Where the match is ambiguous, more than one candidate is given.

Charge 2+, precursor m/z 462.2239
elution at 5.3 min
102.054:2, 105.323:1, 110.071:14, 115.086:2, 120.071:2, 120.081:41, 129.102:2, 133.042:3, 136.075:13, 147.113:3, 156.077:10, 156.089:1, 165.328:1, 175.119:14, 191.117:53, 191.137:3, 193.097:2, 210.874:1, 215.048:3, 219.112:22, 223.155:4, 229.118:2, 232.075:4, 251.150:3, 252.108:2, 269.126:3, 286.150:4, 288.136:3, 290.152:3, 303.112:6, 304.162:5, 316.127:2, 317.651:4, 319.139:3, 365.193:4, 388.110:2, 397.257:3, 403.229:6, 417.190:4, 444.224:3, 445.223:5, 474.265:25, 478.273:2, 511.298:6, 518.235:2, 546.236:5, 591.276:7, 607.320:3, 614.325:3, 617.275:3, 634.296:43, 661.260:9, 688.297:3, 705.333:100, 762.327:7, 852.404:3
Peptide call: AFAC[Carbamidomethyl]AVER, probability 99%
Mods: carbamidomethylation on C4
Formula: C39H62N12O12S
Monoisotopic mass: 922.4331 Da
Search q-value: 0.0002
Order taken from the database: none
Peaks accounted for: 705.333: y6+, 191.117: a2+, 634.296: y5+, 120.081: imm(F), 474.265: y4+, 219.112: b2+, 175.119: y1+, 403.229: y3+, 303.112: int(AC[Carbamidomethyl]A), 304.162: y2+, 232.075: int(AC[Carbamidomethyl]), 317.651: y5++, 286.150: y2-H2O+, 133.042: imm(C(cam)), 290.152: b3+, 617.275: y5-NH3+, 852.404: y7+, 102.054: imm(E), 229.118: int(VE)

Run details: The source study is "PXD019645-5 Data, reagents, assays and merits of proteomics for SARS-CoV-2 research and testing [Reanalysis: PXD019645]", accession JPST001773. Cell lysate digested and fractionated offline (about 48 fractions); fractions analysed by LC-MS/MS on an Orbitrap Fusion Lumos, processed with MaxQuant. Proteolysis: trypsin. Recorded on Orbitrap Fusion Lumos.